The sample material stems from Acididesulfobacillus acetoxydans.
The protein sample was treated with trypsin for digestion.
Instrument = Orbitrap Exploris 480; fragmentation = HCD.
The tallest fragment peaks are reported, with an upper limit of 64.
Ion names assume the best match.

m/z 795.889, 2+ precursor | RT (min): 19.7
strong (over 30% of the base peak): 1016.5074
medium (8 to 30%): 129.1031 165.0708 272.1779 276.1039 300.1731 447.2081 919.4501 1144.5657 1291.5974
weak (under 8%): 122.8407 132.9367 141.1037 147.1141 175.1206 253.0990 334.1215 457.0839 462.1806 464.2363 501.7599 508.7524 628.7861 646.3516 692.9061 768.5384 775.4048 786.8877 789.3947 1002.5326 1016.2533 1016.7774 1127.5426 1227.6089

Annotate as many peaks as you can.
y1 = 175.1206, y6 = 646.3516, y7 = 775.4048, y9 = 919.4501, y10 = 1016.5074, y10++ = 508.7524, y11 = 1144.5657, y12 = 1291.5974, b2 = 300.1731, b3 = 447.2081, y11-NH3 = 1127.5426, y12-CH4SO = 1227.6089, a2 = 272.1779, prec-H2O++ = 786.8877, int. M[Oxidation]Q = 276.1039, int. WM[Oxidation] = 334.1215, int. WM[Oxidation]Q = 462.1806

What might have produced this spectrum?
IWM[Oxidation]QPGSESAEAIR
Confidence: very strong

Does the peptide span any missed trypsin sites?
Zero missed sites.

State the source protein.
CoA binding domain protein (DEACI_1961, A0A8S0Y2W5), residues 94 to 107.

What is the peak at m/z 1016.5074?
Identity of m/z 1016.5074: y10 - the last 10 residues (PGSESAEAIR), charge 1+.